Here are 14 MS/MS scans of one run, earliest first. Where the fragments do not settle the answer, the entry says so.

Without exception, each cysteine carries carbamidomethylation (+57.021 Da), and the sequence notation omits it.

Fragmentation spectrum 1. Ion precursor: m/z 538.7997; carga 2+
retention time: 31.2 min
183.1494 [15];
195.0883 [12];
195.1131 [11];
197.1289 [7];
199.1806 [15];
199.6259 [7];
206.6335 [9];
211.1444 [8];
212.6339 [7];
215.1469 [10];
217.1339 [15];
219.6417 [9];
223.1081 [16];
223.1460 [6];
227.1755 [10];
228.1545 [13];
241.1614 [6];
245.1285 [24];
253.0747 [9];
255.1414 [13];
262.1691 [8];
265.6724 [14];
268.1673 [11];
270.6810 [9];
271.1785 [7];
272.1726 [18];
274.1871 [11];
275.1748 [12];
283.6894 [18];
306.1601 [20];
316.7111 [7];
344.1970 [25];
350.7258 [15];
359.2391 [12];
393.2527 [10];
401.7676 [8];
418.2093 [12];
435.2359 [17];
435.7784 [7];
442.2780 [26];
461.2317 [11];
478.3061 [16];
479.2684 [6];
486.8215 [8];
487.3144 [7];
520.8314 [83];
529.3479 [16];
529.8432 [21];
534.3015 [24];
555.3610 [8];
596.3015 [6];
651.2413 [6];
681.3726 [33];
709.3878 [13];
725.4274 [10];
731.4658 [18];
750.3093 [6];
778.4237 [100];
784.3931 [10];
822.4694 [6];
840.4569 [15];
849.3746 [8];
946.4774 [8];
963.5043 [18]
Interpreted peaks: 272.17: y2; 435.24: y3; 534.30: y4; 681.37: y5; 778.42: y6; 963.50: y8; 255.14: y2-17; 418.21: y3-17; 946.48: y8-17; 271.18: a3; 344.20: internal PFV
Best match: IGQPFVYPR [0.99]

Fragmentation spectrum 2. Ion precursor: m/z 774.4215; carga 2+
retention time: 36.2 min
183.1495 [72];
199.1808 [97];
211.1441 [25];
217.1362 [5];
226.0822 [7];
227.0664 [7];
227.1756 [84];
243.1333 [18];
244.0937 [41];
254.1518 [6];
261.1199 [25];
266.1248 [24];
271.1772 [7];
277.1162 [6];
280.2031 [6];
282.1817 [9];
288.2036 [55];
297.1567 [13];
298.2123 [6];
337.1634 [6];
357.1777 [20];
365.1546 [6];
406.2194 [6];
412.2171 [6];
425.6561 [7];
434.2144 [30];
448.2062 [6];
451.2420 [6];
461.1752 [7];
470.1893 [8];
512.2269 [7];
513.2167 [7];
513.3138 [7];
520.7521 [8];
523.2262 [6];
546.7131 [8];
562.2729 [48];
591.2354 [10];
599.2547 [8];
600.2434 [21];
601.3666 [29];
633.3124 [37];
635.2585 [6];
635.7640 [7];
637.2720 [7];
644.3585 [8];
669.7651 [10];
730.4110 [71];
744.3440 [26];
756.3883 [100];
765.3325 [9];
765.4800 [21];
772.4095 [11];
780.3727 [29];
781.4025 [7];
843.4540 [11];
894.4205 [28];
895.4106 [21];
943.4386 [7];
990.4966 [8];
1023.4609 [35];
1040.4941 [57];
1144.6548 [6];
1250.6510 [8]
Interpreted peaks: 261.12: y2; 744.34: y6; 943.44: y8; 1040.49: y9; 520.75: y9^2; 227.18: b2; 298.21: b3; 644.36: b12^2; 244.09: y2-17; 1023.46: y9-17; 280.20: b3-18; 199.18: a2; 282.18: internal IAP; 297.16: internal PAQ; 337.16: internal AQH; 434.21: internal PAQH; 562.27: internal PAQHQ; 633.31: internal PAQHQA
Best match: LIAPLPAQHQAFNQ [0.75]; or anything else [0.25]

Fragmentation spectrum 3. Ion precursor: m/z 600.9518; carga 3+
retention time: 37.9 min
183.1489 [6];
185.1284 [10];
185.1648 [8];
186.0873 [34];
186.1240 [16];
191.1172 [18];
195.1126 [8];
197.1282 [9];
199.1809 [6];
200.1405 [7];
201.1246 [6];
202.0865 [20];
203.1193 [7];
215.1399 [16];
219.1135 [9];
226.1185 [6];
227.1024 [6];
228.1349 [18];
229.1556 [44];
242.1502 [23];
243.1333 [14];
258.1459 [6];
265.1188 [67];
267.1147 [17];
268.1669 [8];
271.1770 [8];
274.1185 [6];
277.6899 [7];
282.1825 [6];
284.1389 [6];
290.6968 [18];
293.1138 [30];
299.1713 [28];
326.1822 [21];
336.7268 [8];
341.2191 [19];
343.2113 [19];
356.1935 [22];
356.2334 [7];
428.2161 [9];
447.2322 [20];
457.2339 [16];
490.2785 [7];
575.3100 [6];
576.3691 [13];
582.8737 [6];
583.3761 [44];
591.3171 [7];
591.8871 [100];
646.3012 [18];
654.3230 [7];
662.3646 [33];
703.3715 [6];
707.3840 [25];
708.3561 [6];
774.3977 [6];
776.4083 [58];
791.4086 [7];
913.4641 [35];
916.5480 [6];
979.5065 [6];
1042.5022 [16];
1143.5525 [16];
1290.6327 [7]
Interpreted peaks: 343.21: y3; 490.28: y4; 591.32: y5; 662.36: y6; 776.41: y7; 913.46: y8; 457.23: y8^2; 1042.50: y9; 1143.55: y10; 1290.63: y11; 293.11: b2; 326.18: y3-17; 265.12: a2
Best match: YEAFFTEHNATFPAR [0.99]

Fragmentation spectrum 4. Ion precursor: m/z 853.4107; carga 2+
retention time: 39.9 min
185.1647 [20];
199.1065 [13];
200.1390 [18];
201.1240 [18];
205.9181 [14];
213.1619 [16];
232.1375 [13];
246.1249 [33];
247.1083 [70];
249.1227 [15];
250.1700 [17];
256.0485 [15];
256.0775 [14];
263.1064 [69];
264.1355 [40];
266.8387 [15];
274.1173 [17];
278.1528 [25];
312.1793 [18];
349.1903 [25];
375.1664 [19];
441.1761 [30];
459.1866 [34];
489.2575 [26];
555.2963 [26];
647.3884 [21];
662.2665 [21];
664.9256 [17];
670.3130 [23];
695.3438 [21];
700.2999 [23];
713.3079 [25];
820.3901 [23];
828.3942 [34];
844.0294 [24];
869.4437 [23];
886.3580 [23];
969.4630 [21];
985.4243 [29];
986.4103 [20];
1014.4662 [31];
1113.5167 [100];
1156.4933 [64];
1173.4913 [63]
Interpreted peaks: 278.15: y2; 349.19: y3; 670.31: y6; 828.39: y8; 1014.47: y10; 1113.52: y11; 1173.49: b11; 274.12: b2-18; 375.17: b3-18; 1156.49: b11-17; 264.14: a2
Best match: QYTTVVADTGDIAAMK and a sodium ion in place of a proton (+21.982 Da), position not fixed by the fragments [0.40]; or anything else [0.60]

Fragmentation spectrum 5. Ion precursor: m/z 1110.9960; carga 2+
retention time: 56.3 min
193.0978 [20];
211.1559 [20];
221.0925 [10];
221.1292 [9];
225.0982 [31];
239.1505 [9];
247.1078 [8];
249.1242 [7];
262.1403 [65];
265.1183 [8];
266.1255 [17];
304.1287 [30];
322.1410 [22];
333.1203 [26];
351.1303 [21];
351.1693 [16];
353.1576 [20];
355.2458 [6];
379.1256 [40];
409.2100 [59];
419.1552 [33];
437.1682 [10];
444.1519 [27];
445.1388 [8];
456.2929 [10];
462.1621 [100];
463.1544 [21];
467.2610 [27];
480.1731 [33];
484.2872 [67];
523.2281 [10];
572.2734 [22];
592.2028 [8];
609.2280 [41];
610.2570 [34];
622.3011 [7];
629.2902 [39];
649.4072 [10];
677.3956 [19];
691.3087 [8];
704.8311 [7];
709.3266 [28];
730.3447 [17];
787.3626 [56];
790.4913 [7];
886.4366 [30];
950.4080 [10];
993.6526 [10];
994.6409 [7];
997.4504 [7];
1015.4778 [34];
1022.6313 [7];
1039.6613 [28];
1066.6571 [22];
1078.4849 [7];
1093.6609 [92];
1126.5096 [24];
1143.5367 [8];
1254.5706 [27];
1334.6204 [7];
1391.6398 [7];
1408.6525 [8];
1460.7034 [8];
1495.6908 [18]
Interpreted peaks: 262.14: y2; 409.21: y3; 572.27: y4; 629.29: y5; 730.34: y6; 787.36: y7; 886.44: y8; 1015.48: y9; 1143.54: y10; 1408.65: y12; 704.83: y12^2; 1495.69: y13; 379.13: b3; 480.17: b4; 950.41: b8; 1126.51: y10-17; 1254.57: y11-17; 1391.64: y12-17; 462.16: b4-18; 609.23: b5-18; 351.13: a3; 193.10: internal GY-28; 221.09: internal GY; 221.13: internal TF-28; 225.10: internal SH; 247.11: internal YT-18; 249.12: internal TF; 265.12: internal YT; 266.13: internal HQ; 304.13: internal GYT-18; 322.14: internal GYT; 353.16: internal SHQ; 523.23: internal HQQE
Best match: [+43.0058]-DGYTFVSHQQEVGTGYFDK [0.90]

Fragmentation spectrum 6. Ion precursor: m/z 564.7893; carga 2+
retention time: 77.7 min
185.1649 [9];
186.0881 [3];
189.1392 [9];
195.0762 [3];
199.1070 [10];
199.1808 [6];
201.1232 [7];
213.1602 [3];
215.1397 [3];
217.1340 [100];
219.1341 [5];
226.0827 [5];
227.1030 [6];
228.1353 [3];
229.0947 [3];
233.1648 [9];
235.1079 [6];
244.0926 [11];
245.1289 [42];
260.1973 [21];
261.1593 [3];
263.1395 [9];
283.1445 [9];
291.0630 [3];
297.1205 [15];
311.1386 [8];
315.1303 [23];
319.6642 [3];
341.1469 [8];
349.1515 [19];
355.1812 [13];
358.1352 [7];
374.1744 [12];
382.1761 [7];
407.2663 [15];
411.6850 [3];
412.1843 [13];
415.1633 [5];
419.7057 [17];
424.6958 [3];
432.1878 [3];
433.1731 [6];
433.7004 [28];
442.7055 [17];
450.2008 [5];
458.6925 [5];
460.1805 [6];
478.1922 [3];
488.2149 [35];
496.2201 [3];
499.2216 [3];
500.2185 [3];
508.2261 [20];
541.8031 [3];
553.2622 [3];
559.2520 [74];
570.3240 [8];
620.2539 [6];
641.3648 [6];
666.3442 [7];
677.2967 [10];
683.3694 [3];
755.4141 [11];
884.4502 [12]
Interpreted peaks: 260.20: y2; 407.27: y3; 570.32: y4; 641.36: y5; 755.41: y6; 884.45: y7; 245.13: b2; 374.17: b3; 488.21: b4; 559.25: b5; 217.13: a2; 186.09: internal NA; 226.08: internal EN-18; 233.16: internal FI-28; 235.11: internal AY; 244.09: internal EN; 261.16: internal FI; 283.14: internal YF-28; 297.12: internal AEN-18; 311.14: internal YF; 315.13: internal AEN; 349.15: internal NAY; 382.18: internal AYF; 478.19: internal ENAY; 496.22: internal NAYF
Best match: [+26.0157]-FAENAYFIK [0.90]

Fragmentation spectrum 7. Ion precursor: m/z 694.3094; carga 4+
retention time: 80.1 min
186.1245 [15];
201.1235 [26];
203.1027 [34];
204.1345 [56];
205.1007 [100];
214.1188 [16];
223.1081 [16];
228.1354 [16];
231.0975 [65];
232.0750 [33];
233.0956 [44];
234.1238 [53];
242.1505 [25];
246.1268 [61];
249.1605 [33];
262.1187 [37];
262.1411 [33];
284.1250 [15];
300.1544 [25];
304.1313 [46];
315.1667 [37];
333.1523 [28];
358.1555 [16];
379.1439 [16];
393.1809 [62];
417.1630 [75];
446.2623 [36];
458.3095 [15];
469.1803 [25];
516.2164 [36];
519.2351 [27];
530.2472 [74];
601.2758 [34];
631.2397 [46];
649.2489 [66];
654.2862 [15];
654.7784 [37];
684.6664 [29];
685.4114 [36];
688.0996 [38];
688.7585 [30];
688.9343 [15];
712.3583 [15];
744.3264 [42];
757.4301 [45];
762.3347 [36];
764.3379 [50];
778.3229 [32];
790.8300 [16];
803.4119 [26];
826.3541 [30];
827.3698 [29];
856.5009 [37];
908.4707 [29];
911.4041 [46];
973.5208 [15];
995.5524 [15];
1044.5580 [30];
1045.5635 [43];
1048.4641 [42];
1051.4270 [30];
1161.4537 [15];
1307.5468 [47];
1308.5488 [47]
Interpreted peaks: 262.14: y2; 393.18: y3; 601.28: y5; 764.34: y6; 911.40: y7; 1048.46: y8; 1307.55: y11; 654.29: y11^2; 790.83: y13^2; 826.35: y14^2; 233.10: b2; 649.25: b6; 762.33: b7; 516.22: b5-18; 631.24: b6-18; 744.33: b7-18; 205.10: a2; 300.15: internal ADI; 379.14: internal FAC; 417.16: internal TEAD; 519.24: internal HFYA; 1308.55: y11 13C
Best match: TMTEADIVNFACLSGDHFYAHMDK with an M+1 precursor [0.98]

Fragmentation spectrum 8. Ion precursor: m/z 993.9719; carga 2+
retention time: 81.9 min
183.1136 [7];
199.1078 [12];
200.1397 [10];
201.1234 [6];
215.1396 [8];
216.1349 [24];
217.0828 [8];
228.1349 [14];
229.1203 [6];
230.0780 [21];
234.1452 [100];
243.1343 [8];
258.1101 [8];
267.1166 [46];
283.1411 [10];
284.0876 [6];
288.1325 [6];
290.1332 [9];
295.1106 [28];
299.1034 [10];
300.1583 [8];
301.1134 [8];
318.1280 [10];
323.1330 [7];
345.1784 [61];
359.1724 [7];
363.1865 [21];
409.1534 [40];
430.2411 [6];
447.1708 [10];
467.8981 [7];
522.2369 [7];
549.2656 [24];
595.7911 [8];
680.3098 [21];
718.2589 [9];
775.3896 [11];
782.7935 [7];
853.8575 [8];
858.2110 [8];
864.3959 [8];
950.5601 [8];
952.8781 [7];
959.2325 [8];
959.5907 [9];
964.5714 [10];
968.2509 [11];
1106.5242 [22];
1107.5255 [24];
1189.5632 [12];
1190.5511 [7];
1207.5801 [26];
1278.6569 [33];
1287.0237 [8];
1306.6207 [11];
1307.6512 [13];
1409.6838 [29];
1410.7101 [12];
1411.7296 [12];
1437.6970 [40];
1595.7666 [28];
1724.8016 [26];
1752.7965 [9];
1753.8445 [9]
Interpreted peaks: 234.15: y2; 363.19: y3; 549.27: y4; 680.31: y5; 1278.66: y10; 295.11: b2; 409.15: b3; 522.24: b4; 864.40: b7; 1106.52: b9; 1207.58: b10; 1306.62: b11; 1437.70: b12; 1752.80: b14; 216.13: y2-18; 345.18: y3-18; 1189.56: b10-18; 1190.55: b10-17; 267.12: a2; 1409.68: a12; 1724.80: a14; 183.11: internal TV-18; 200.14: internal NI-28; 201.12: internal TV; 215.14: internal LE-28; 217.08: internal ES; 228.13: internal NI; 243.13: internal LE; 290.13: internal MW-28; 318.13: internal MW; 447.17: internal MWE; 1107.53: b9 13C
Best match: MYNIADRLETVMWESK with an M+1 precursor [0.90]

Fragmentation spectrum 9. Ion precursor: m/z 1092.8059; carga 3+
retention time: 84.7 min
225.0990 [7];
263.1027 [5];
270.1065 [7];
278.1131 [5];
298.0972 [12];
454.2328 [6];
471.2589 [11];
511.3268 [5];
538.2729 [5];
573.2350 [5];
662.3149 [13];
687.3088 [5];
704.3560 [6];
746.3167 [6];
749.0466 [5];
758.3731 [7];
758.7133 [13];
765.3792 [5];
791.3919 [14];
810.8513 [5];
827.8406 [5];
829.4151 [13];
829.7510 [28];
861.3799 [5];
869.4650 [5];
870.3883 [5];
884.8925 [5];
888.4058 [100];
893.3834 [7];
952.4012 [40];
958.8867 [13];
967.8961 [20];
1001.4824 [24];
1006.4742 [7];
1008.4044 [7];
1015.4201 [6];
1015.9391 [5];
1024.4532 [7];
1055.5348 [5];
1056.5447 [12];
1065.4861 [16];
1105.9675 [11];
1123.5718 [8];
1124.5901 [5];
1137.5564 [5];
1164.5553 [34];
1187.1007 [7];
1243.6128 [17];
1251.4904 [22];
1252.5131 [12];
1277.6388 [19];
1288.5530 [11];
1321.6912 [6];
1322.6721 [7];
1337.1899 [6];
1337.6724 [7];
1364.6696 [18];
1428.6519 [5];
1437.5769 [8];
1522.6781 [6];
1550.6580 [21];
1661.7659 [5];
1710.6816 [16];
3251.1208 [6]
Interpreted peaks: 952.40: y8; 1065.49: y9; 1428.65: y12; 263.10: b2; 893.38: b7; 1008.40: b8; 1251.49: b10; 1437.58: b11; 1550.66: b12; 1710.68: b13; 967.90: b15^2; 1105.97: b17^2; 888.41: y8-64; 1164.56: y10-64; 1277.64: y11-64; 662.31: y11-18^2; 1364.67: y12-64; 1661.77: y14-64; 958.89: b15-18^2; 1015.42: b16-18^2
Best match: FDFPDRDDENWLCHSLYLPESESM[+15.9949]TR with an M+1 precursor [0.90]

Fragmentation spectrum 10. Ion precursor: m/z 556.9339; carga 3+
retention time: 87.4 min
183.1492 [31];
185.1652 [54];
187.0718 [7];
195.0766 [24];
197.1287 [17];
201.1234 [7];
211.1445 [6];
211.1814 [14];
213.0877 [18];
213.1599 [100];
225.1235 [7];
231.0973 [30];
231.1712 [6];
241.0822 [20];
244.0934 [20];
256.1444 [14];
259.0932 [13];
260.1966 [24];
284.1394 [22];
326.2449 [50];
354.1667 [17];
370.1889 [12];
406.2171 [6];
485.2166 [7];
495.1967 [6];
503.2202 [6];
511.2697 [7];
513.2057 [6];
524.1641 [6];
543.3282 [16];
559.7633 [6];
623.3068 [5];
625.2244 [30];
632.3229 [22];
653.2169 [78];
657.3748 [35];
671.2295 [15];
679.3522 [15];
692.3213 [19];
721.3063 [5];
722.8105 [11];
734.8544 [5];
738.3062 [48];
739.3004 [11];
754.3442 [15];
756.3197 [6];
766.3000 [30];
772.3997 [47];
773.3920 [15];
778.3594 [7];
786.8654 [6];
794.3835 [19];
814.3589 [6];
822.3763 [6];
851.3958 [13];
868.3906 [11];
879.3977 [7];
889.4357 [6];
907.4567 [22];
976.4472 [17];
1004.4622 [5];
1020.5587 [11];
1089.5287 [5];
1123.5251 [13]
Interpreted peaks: 260.20: y2; 543.33: y4; 657.37: y6; 794.38: y7; 907.46: y8; 1020.56: y9; 632.32: y12^2; 259.09: b2; 623.31: y12-18^2; 241.08: b2-18; 231.10: a2
Best match: EEFGGELIDGGPWLK with a sodium ion in place of a proton (+21.982 Da); the site is not settled [0.90]

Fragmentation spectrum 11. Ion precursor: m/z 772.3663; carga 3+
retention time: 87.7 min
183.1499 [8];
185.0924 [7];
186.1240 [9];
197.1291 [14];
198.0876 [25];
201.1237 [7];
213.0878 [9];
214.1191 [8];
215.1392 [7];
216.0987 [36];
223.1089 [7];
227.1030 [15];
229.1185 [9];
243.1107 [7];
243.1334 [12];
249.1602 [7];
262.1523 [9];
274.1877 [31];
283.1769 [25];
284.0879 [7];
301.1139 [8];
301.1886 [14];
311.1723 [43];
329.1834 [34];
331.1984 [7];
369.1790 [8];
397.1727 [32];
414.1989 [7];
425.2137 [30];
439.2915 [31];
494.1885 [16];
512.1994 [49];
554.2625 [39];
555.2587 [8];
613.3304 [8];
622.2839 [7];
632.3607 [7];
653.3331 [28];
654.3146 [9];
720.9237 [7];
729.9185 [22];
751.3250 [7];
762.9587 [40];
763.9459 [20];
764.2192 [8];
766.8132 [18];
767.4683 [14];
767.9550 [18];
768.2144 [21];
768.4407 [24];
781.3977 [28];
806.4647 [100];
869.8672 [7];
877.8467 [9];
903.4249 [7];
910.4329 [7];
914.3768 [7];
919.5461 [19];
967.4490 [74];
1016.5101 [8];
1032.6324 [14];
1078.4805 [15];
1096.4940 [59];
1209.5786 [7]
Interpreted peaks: 262.15: y2; 425.21: y3; 554.26: y4; 653.33: y5; 781.40: y6; 910.43: y7; 967.45: y8; 1096.49: y9; 1209.58: y10; 216.10: b2; 329.18: b3; 613.33: b6; 1078.48: y9-18; 198.09: b2-18; 311.17: b3-18; 301.19: a3; 243.11: internal NAG; 414.20: internal GEQV
Best match: [+43.0058]-ATIVNAGSSDFLEGEQVEYSR [0.85]; or anything else [0.15]

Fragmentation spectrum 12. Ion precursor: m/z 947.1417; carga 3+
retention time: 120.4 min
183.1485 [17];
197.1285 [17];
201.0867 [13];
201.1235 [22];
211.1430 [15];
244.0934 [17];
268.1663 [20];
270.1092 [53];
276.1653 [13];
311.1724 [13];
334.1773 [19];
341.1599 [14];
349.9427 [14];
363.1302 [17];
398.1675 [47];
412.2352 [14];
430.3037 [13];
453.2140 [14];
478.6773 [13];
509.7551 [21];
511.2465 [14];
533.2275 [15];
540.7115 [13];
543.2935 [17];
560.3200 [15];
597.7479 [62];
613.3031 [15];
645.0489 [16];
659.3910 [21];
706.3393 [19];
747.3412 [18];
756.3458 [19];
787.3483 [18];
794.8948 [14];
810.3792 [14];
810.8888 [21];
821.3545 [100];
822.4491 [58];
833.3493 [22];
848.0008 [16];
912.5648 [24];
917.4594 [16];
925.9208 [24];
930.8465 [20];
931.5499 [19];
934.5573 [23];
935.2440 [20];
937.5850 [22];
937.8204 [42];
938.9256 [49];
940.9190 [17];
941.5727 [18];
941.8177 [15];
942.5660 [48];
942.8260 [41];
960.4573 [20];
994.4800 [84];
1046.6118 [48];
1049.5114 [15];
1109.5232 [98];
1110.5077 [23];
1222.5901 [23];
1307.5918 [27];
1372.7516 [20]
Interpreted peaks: 430.30: y4; 1046.61: y10; 341.16: b3; 706.34: b6; 821.35: b7; 533.23: b9^2; 597.75: b10^2; 1307.59: b11; 747.34: b12^2; 940.92: b16^2; 201.12: y2-17; 941.57: y9-18; 942.57: y9-17
Best match: PGWVEHDPM[+15.9949]EIWATQSSTLVEVLAK [0.90]

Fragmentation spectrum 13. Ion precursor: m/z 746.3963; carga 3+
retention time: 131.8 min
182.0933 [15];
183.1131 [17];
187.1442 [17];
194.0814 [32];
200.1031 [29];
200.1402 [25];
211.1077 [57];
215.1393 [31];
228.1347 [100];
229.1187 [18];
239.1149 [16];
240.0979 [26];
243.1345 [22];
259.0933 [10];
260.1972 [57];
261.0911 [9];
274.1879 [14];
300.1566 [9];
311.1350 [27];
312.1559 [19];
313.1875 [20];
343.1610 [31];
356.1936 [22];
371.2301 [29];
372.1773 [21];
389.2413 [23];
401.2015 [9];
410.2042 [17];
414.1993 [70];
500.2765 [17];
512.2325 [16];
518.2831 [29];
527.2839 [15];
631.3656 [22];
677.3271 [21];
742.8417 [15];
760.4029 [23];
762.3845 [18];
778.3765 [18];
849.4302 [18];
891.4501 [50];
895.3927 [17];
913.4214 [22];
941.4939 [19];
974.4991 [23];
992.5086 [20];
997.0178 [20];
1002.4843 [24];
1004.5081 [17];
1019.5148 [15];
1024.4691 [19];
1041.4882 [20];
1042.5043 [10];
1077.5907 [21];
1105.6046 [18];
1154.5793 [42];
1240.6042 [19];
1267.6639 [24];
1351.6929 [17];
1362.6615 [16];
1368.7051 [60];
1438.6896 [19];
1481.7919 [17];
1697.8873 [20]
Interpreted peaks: 260.20: y2; 389.24: y3; 518.28: y4; 631.37: y5; 760.40: y6; 1019.51: y8; 1697.89: y14; 849.43: y14^2; 941.49: y16^2; 228.13: b2; 356.19: b3; 677.33: b6; 778.38: b7; 891.45: b8; 992.51: b9; 1105.60: b10; 371.23: y3-18; 500.28: y4-18; 1002.48: y8-17; 997.02: y17-17^2; 211.11: b2-17; 410.20: b4-17; 974.50: b9-18; 200.14: a2; 1077.59: a10; 187.14: internal TI-28; 200.10: internal QA; 215.14: internal TI; 243.13: internal EI; 259.09: internal EE; 261.09: internal ME; 313.19: internal QAI; 372.18: internal EIE
Best match: VQQAIDTITLLQMEIEELK plus a sodium ion in place of a proton (+21.982 Da), site not determined [0.90]

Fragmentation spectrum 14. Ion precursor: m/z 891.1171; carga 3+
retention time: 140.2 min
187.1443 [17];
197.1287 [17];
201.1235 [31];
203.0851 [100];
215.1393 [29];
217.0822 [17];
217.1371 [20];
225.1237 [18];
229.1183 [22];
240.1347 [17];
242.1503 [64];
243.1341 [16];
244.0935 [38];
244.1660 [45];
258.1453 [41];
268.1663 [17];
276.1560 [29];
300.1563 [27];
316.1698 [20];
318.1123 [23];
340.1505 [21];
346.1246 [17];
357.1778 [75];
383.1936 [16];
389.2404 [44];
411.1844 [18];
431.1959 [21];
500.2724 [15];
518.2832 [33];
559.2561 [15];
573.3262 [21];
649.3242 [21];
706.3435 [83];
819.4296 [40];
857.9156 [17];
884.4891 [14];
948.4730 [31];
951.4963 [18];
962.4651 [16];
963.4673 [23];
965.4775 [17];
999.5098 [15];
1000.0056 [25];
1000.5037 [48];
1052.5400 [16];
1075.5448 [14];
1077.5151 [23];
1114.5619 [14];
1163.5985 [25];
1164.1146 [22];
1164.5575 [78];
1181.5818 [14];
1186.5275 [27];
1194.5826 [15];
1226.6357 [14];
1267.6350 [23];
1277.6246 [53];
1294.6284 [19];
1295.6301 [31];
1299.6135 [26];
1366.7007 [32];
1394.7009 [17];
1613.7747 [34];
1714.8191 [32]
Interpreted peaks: -
Best match: none found

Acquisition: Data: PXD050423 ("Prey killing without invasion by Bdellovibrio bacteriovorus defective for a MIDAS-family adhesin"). Proteomics of empty E. coli prey bdelloplasts left after predation by a Bdellovibrio bacteriovorus mutant lacking the MIDAS adhesin gene bd0875. The aim was to show that predator proteins secreted during failed invasion remain in the dead prey. A single enriched sample was analysed. The sample: organism: Escherichia coli prey with Bdellovibrio bacteriovorus predator; strain: B. bacteriovorus HD100 Δbd0875 on E. coli S17-1; material: empty bdelloplasts enriched by Percoll gradient; genotype: predator deletion of bd0875 (MIDAS adhesin). The peptides come from proteins digested with trypsin. Precursors were fragmented using HCD; instrument: Q Exactive.